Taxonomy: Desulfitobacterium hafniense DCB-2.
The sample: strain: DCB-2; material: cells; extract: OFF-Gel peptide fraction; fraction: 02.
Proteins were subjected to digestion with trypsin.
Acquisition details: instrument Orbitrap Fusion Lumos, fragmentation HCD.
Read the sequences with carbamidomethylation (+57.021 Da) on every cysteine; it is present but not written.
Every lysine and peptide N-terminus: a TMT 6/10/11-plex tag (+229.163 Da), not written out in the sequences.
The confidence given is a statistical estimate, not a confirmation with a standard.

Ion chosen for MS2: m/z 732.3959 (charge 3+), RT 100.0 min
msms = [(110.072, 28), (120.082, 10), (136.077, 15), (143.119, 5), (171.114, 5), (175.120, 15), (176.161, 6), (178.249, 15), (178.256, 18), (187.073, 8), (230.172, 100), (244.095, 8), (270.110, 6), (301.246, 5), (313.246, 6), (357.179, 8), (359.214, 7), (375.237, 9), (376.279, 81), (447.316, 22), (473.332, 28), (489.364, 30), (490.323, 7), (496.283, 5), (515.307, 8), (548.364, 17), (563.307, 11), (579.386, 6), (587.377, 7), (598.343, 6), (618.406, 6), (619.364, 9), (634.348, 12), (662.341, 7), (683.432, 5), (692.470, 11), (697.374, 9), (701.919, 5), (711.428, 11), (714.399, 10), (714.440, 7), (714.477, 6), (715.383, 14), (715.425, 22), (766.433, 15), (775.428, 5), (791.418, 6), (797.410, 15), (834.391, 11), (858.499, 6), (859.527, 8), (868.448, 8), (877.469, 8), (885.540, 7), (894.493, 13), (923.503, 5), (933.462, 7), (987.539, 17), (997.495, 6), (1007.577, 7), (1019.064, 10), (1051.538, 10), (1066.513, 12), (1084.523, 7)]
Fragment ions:
  376.28 y1
  490.32 y2
  619.36 y3
  766.43 y4
  894.49 y5
  1007.58 y6
  515.31 b3
  662.34 b4
  775.43 b5
  1051.54 b7
  715.38 b10++
  877.47 y5-NH3
  598.34 b4-CH4SO
  711.43 b5-CH4SO
  858.50 b6-CH4SO
  987.54 b7-CH4SO
  301.25 a1
  634.35 a4
  110.07 immonium H
  120.08 immonium F
  230.17 intact tag
Suggested sequence: VGEM[+15.9949]IFEHLQFENK
P(correct): 99%
Modifications: oxidation on M4
Calculated monoisotopic mass: 2194.1498 Da
Precursor error: +7.3 ppm
Matched intensity: 46%
Cleavages seen: 10 of 13
From protein: Uncharacterized protein (Dhaf_3280, B8G2E8)
Position in protein: 323-336
Neutral mass: 2194.166 Da